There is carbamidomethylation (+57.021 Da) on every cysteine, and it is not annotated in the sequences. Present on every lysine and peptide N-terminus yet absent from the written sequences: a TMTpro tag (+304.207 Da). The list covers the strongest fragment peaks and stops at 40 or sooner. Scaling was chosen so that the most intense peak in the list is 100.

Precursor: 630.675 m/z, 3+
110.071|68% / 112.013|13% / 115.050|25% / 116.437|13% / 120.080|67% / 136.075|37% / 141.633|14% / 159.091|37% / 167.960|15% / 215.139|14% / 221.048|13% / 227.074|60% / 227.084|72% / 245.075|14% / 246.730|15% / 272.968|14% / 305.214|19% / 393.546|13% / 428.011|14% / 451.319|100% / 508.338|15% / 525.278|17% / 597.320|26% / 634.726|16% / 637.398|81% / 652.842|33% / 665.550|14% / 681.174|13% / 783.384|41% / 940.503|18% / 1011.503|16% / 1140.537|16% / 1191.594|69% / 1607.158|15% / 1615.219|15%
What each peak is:
| m/z | ion |
|---|---|
| 451.32 | y1 |
| 637.40 | y2 |
| 597.32 | b2 |
| 783.38 | b4 |
| 1011.50 | b6 |
| 1140.54 | b7 |
| 136.08 | imm(Y) |
| 159.09 | imm(W) |
| 305.21 | whole tag |
Interpretation: EYADLDEIWK, high
Molecular formula: C75[13C]14H134N14[15N]4O26
Monoisotopic mass: 1889.0068 Da
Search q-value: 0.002
Neutral mass: 1889.003 Da
Residues whose order the peaks leave open: E1-Y2, A3-D4, L5-D6

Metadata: For digestion, trypsin was used. The measurements were made on Orbitrap Exploris 480. These are deconvoluted peaks, so an ion of higher charge, the precursor included, can appear at its 1+ m/z.